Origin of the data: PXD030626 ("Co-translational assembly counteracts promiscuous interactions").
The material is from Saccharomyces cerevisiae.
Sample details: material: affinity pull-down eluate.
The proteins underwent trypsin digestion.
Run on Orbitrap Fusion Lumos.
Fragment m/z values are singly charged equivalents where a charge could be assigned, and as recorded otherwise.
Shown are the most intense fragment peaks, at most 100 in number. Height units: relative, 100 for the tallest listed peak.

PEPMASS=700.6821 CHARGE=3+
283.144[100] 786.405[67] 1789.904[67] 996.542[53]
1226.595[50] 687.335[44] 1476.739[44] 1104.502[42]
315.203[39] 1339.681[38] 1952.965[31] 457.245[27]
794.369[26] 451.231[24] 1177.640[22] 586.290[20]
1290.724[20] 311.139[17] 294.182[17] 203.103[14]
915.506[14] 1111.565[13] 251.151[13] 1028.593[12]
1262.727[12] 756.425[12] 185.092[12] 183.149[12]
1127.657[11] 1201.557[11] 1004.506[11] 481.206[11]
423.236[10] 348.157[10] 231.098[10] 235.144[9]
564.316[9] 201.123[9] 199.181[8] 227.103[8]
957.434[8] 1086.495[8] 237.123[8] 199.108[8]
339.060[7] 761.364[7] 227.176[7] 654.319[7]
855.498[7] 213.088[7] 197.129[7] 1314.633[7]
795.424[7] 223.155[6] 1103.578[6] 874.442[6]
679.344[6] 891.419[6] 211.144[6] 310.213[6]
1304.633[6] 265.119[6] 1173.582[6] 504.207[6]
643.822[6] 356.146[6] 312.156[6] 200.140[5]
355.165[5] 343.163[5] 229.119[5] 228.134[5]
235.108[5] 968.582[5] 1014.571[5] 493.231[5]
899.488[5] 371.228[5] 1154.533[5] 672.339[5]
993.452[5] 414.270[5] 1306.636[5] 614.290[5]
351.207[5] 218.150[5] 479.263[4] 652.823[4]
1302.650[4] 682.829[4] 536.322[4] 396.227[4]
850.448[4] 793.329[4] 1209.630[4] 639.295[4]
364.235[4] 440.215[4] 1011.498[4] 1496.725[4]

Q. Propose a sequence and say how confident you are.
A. FYAELHIDDPIVTEYFK
Certainty: 99%

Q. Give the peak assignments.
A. internal PI-CO at 183.149, internal DP-CO at 185.092, internal VT at 201.123, internal TE-CO at 203.103, internal PI at 211.144, internal DP at 213.088, internal LH-CO at 223.155, internal ID at 229.119, internal TE at 231.098, internal YA at 235.108, internal LH at 251.151, a2+ at 283.144, y2+ at 294.182, internal PIV at 310.213, b2+ at 311.139, internal LHI at 364.235, y3-NH3+ at 440.215, internal AELH at 451.231, y3+ at 457.245, internal LHID at 479.263, internal HIDD at 481.206, internal VTEY at 493.231, y4+ at 586.290, y5+ at 687.335, b6+ at 761.364, y6+ at 786.405, b7+ at 874.442, y7+ at 899.488, y8+ at 996.542, b9-H2O+ at 1086.495, b9+ at 1104.502, y9+ at 1111.565, b10+ at 1201.557, y10+ at 1226.595, b11+ at 1314.633, y11+ at 1339.681, y12+ at 1476.739, y15+ at 1789.904, y16+ at 1952.965